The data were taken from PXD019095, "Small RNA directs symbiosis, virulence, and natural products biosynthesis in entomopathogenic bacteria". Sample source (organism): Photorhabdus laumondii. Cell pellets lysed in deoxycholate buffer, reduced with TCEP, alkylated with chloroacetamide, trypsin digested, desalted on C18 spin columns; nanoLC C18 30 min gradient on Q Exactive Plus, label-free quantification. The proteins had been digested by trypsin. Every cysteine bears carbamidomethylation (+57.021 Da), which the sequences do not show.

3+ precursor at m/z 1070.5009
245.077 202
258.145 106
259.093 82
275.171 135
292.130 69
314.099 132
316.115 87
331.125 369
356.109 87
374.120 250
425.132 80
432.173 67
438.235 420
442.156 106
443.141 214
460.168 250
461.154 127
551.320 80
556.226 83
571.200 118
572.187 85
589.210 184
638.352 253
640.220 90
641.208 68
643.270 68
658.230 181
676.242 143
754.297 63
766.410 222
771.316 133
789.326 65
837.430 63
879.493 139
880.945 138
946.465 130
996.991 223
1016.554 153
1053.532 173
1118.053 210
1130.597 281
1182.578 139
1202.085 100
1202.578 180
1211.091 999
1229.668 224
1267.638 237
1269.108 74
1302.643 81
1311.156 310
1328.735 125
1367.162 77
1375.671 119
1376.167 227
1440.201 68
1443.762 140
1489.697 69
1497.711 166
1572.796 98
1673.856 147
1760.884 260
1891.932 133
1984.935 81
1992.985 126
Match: SQDEESIGEELTMSTEDVVNHIQSIYQK
Reliability: secure
Monoisotopic mass: 3208.4718 Da
Precursor error: +2.8 ppm
Share of listed intensity explained: 93%
Cleavages seen: 25 of 27
Protein: PAS domain-containing protein (GPY51_20125, A0A6L9JNZ1)
Position in protein: 168-195
Taxon: Photorhabdus laumondii
Neutral mass: 3208.481 Da
Fragment assignments:
  245.077 int. DE
  258.145 y2-NH3
  259.093 int. EE
  275.171 y2
  292.130 int. YQ
  314.099 b3-NH3
  316.115 int. GEE
  331.125 b3
  356.109 int. DEE-H2O
  374.120 int. DEE
  432.173 a4
  438.235 y3
  442.156 b4-H2O
  443.141 b4-NH3
  460.168 b4
  461.154 int. DEES
  551.320 y4
  571.200 b5-H2O
  572.187 b5-NH3
  589.210 b5
  638.352 y5
  658.230 b6-H2O
  676.242 b6
  766.410 y6
  771.316 b7-H2O
  789.326 b7
  837.430 y14++
  879.493 y7
  880.945 y15++
  946.465 y16++
  996.991 y17++
  1016.554 y8
  1053.532 y18++
  1118.053 y19++
  1130.597 y9
  1182.578 y20++
  1202.085 y21-H2O++
  1202.578 y21-NH3++
  1211.091 y21++
  1229.668 y10
  1267.638 y22++
  1302.643 y23-NH3++
  1311.156 y23++
  1328.735 y11
  1367.162 y24-NH3++
  1375.671 y24++
  1376.167 y24++ 13C
  1440.201 y25++
  1443.762 y12
  1497.711 y26++
  1572.796 y13
  1673.856 y14
  1760.884 y15
  1891.932 y16
  1992.985 y17